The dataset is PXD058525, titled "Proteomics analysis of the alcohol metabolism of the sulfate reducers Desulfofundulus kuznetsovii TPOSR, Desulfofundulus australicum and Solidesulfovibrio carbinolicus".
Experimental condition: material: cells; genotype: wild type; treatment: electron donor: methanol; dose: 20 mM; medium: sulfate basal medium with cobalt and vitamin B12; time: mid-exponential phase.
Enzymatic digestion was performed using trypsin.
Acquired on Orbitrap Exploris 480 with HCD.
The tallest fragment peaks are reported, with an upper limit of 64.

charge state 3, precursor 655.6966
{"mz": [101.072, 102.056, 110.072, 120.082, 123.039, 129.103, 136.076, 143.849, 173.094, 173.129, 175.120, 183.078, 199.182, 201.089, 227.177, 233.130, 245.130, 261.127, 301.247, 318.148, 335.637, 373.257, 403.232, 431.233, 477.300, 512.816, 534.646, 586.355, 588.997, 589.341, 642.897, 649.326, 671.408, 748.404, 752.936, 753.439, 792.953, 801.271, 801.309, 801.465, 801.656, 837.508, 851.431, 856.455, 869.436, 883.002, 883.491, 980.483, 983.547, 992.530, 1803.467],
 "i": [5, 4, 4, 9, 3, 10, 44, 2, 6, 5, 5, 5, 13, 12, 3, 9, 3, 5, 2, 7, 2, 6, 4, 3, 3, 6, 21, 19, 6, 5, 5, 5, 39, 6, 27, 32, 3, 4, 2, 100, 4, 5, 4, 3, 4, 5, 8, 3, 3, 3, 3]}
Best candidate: EAYPYGLFAVPLRDVVR, 99%
Mods: none; Chemical formula: C93H141N23O24; Intensity explained: 77%; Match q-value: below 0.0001; From protein: Phenylacetate-coenzyme A ligase (C3Y92_04285, A0A4P6HKR9); Residues: 72-88; Order not fixed by the main ion series: E1-A2, V10-D14
Fragment matches: 175.12 y1; 373.26 y3; 477.30 y8 2+; 512.82 y9 2+; 586.36 y10 2+; 642.90 y11 2+; 671.41 y12 2+; 752.94 y13 2+; 801.47 y14 2+; 534.65 y14 3+; 883.00 y15 2+; 589.00 y15 3+; 201.09 b2; 837.51 y7-NH3; 792.95 y14-NH3 2+; 183.08 b2-H2O; 102.06 a1; 173.09 a2; 233.13 internal YP-CO; 261.13 internal YP; 318.15 internal PYG; 431.23 internal PYGL; 120.08 immonium F; 136.08 immonium Y; 753.44 y13 2+ isotope